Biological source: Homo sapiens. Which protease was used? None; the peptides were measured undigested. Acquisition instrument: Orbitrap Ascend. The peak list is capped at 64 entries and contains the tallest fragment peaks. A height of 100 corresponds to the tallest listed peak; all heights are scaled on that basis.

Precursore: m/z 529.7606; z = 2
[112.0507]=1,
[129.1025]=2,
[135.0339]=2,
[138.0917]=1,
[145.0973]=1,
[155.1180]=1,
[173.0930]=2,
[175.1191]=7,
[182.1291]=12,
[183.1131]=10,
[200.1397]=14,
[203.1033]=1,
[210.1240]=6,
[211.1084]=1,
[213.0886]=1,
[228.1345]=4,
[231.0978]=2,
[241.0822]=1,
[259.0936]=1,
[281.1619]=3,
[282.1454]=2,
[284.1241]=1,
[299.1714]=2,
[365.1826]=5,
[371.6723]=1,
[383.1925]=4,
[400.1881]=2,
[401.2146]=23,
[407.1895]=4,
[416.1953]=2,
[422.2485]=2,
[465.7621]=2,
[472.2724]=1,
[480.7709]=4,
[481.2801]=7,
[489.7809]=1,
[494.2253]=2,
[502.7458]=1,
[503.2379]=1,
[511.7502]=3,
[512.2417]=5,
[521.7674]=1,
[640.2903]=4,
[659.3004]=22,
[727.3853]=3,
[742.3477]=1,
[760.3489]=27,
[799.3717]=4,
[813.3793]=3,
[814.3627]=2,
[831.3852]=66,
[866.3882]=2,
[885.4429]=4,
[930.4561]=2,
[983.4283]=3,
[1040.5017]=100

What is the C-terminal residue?
Arginine, written R.

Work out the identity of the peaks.
145.10  internal AT-CO
173.09  internal AT
175.12  y1
200.14  a2
203.10  internal TE-CO
210.12  b2-H2O
211.11  b2-NH3
213.09  internal TE-H2O
228.13  b2
231.10  internal TE
241.08  internal EE-H2O
259.09  internal EE
281.16  b3-H2O
282.15  b3-NH3
299.17  b3
371.67  y6-H2O 2+
383.19  b4-NH3
401.21  y3
407.19  y7-H2O 2+
416.20  y7 2+
640.29  b6-H2O
659.30  y5
760.35  y6
813.38  y7-H2O
814.36  y7-NH3
831.39  y7
866.39  b8-H2O
930.46  y8

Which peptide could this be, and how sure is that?
1) QVATEEPER, 99%